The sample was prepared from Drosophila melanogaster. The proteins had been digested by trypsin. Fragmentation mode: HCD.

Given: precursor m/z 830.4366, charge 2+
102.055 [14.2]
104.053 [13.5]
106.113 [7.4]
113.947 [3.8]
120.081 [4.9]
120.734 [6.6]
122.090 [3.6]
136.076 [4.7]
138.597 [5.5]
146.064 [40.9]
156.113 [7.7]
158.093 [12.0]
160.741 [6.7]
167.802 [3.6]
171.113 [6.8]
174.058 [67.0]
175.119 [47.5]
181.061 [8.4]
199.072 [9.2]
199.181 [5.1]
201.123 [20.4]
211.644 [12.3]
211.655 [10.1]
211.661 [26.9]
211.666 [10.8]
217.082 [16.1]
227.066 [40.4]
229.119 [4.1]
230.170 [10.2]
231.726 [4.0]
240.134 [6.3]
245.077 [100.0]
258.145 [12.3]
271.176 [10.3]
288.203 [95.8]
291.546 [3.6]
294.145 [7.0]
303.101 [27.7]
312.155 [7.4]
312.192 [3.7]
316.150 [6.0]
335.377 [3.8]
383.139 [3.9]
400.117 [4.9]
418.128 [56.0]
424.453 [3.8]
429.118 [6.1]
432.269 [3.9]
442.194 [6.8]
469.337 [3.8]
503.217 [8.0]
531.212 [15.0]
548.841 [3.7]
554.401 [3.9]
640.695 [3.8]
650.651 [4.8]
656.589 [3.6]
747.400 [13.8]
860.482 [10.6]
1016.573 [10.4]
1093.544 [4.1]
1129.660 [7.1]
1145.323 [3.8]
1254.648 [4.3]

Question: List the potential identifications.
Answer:
#1 [+42.0106]-MEDILGVLGSLSDLR: 99%

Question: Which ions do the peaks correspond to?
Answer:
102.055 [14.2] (imm. E)
104.053 [13.5] (imm. M)
106.113 [7.4] (?)
113.947 [3.8] (?)
120.081 [4.9] (?)
120.734 [6.6] (?)
122.090 [3.6] (?)
136.076 [4.7] (?)
138.597 [5.5] (?)
146.064 [40.9] (a1)
156.113 [7.7] (?)
158.093 [12.0] (y1-NH3)
160.741 [6.7] (?)
167.802 [3.6] (?)
171.113 [6.8] (internal LG)
174.058 [67.0] (b1)
175.119 [47.5] (y1)
181.061 [8.4] (?)
199.072 [9.2] (?)
199.181 [5.1] (?)
201.123 [20.4] (internal SL)
211.644 [12.3] (?)
211.655 [10.1] (?)
211.661 [26.9] (?)
211.666 [10.8] (?)
217.082 [16.1] (internal ED-CO)
227.066 [40.4] (internal ED-H2O)
229.119 [4.1] (internal DI)
230.170 [10.2] (?)
231.726 [4.0] (?)
240.134 [6.3] (internal LGS-H2O)
245.077 [100.0] (internal ED)
258.145 [12.3] (internal LGS)
271.176 [10.3] (y2-NH3)
288.203 [95.8] (y2)
291.546 [3.6] (?)
294.145 [7.0] (?)
303.101 [27.7] (b2)
312.155 [7.4] (?)
312.192 [3.7] (?)
316.150 [6.0] (internal LSD)
335.377 [3.8] (?)
383.139 [3.9] (?)
400.117 [4.9] (b3-H2O)
418.128 [56.0] (b3)
424.453 [3.8] (?)
429.118 [6.1] (?)
432.269 [3.9] (?)
442.194 [6.8] (?)
469.337 [3.8] (?)
503.217 [8.0] (a4)
531.212 [15.0] (b4)
548.841 [3.7] (?)
554.401 [3.9] (?)
640.695 [3.8] (?)
650.651 [4.8] (?)
656.589 [3.6] (?)
747.400 [13.8] (y7)
860.482 [10.6] (y8)
1016.573 [10.4] (y10)
1093.544 [4.1] (?)
1129.660 [7.1] (y11)
1145.323 [3.8] (?)
1254.648 [4.3] (?)

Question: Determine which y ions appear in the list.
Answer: y1, y2, y7, y8, y10 and y11.

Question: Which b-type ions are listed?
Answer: b1, b2, b3 and b4.

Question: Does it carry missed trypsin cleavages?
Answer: Count: 0.

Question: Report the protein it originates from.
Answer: RE52507p (Incenp, Q8IGP7), residues 27 to 41.